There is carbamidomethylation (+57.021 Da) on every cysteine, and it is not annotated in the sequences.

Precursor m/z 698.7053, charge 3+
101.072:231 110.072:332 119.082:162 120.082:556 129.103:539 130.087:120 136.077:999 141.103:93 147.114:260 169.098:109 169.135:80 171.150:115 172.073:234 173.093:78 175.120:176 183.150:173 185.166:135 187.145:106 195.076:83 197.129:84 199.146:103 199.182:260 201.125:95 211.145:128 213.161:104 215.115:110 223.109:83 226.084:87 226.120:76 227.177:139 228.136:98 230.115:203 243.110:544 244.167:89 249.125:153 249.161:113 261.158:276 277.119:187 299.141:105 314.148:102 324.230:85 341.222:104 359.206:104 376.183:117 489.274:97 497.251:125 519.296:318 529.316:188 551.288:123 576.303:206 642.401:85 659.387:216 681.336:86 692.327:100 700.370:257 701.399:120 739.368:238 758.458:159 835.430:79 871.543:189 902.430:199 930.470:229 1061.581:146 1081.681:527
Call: LLTTHLNNATLYYSIDNK
ID confidence: fairly high, 90%
Other possibilities: -
Formula: C94H148N24O30; Matched intensity: 33%; Bonds covered: 8 of 17; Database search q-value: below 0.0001; Protein match: Phosphatidylinositol-3-phosphatase (SAC1, A0A1D8PEV5); Location: 112-129; Protein's organism: Candida albicans; Observed mass: 2093.094 Da; Residues whose order the peaks leave open: T3-L11
Assignments:
mz,ion
147.114,y1
261.158,y2
376.183,y3
489.274,y4
576.303,y5
739.368,y6
902.430,y7
227.177,b2
129.103,y1-H2O
130.087,y1-NH3
1061.581,b10-H2O
199.182,a2
110.072,imm(H)
136.077,imm(Y)
Probable second peptide in the scan: NGAAPILVATAVAAR (2+), giving b2 172.073, y1 175.120, b3 243.110, b4 314.148, y7 659.387, y8 758.458, y9 871.543, y11 1081.681

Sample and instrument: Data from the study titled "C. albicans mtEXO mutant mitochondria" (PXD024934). In terms of species, the sample is from Candida albicans. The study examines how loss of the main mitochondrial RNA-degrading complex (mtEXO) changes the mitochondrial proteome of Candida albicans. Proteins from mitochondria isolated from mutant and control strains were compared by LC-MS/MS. Digestion: trypsin. Mass spectrometer: LTQ Orbitrap Elite. Fragmentation method: HCD.